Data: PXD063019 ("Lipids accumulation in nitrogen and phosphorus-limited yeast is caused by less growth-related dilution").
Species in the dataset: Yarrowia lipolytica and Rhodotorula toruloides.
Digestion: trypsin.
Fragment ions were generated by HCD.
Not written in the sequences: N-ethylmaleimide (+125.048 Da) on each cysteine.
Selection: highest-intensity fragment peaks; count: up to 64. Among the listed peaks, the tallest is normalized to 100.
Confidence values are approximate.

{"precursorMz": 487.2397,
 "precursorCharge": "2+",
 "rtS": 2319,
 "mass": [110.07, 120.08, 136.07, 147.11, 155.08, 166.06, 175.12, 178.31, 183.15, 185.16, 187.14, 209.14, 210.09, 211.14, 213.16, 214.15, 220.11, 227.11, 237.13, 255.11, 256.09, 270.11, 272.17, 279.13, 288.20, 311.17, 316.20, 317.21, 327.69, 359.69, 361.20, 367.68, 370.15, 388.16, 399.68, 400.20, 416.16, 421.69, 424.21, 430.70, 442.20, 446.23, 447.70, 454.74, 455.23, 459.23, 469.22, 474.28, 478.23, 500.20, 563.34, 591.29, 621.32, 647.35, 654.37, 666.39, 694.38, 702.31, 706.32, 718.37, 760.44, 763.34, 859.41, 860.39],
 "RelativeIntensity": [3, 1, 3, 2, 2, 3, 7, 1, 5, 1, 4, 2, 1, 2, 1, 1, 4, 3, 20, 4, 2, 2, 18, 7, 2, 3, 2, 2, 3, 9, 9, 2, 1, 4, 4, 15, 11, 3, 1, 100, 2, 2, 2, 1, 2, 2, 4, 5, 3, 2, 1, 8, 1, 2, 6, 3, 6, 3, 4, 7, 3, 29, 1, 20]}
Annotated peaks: y1 175.12 | y2 361.20 | y4 591.29 | y5 706.32 | y6 763.34 | y7 860.39 | y7²⁺ 430.70 | b2 211.14 | y7-H2O²⁺ 421.69 | a2 183.15 | internal-PG 155.08 | internal-PGD 270.11 | internal-PGDTE 500.20
Interpretation: LPGDTEWR
Match confidence: almost certain
Mods: none; Elemental formula: C43H64N12O14; Precursor mass error: -1.7 ppm; Matched intensity: 49%; Bonds covered: 6 of 7; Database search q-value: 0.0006; Residues the ladder does not order: T5-E6